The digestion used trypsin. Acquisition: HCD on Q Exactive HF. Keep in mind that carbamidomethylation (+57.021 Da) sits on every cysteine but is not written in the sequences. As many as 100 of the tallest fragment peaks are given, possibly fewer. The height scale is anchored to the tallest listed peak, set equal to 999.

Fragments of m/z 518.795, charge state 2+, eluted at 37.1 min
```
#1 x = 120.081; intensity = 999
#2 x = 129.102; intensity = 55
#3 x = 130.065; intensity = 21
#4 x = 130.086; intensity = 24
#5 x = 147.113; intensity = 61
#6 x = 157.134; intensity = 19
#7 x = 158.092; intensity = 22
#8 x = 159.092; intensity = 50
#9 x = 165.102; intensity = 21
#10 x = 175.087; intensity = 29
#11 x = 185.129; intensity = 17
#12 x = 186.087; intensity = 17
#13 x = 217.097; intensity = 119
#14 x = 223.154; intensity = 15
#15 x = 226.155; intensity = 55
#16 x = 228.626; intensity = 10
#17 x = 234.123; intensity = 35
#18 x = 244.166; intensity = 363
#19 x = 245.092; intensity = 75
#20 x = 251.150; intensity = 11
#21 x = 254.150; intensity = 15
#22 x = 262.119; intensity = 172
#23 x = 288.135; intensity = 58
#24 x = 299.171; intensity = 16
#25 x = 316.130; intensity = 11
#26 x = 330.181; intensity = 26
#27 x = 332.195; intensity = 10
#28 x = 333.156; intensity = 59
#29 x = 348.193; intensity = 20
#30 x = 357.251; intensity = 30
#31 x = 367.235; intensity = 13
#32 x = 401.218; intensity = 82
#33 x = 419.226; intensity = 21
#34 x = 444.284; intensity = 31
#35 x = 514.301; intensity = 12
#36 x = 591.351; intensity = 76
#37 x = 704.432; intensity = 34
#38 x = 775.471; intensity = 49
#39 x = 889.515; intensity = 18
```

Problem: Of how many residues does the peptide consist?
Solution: A total of 9 residues.

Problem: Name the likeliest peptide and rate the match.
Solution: FNALFSLPK
Estimated confidence: very strong, 99%

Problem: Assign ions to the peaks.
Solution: 120.08 (immonium F) | 129.10 (y1-H2O) | 130.09 (y1-NH3) | 147.11 (y1) | 157.13 (AL-CO internal) | 158.09 (NA-CO internal) | 185.13 (AL internal) | 186.09 (NA internal) | 226.16 (y2-H2O) | 234.12 (a2) | 244.17 (y2) | 245.09 (b2-NH3) | 262.12 (b2) | 299.17 (NAL internal) | 316.13 (b3-NH3) | 330.18 (LFS-H2O internal) | 332.20 (ALF internal) | 333.16 (b3) | 348.19 (LFS internal) | 357.25 (y3) | 419.23 (ALFS internal) | 444.28 (y4) | 591.35 (y5) | 704.43 (y6) | 775.47 (y7) | 889.52 (y8)

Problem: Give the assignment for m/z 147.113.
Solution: Ion: y1. m/z: 147.113. Corresponds to the last residue (K), charge 1+.

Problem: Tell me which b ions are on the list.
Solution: b2 and b3.

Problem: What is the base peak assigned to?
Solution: Peak m/z 120.081 -> immonium F: the immonium ion of phenylalanine.